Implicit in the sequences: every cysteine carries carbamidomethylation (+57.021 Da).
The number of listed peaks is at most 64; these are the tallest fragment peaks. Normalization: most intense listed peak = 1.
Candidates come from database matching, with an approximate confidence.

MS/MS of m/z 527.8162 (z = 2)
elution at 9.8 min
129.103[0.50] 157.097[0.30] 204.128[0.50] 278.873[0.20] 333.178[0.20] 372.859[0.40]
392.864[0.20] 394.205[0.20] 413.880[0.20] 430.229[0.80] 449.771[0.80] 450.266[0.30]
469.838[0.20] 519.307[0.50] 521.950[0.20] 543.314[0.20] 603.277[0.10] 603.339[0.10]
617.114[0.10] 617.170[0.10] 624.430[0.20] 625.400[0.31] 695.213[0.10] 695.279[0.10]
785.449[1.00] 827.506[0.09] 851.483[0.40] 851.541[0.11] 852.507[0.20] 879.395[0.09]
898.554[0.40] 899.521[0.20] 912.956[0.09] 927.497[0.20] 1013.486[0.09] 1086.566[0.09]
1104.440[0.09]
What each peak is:
a2	129.103
b2	157.097
y3	333.178
y4	430.229
y8++	449.771
precursor-NH3++	519.307
y5	543.314
b6	625.400
y7	785.449
Potential peptides: {"GVINKLPEGK": "secure"}
Formula: C47H83N13O14
Intensity explained: 47%
Observed mass: 1053.618 Da

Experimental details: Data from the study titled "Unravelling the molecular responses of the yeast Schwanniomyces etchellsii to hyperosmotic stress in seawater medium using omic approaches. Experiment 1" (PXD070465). Conditions of this sample: organism: Schwanniomyces etchellsii; strain: CECT 11406; material: yeast cells. Protease for the digest: trypsin. Acquired on TripleTOF 6600+.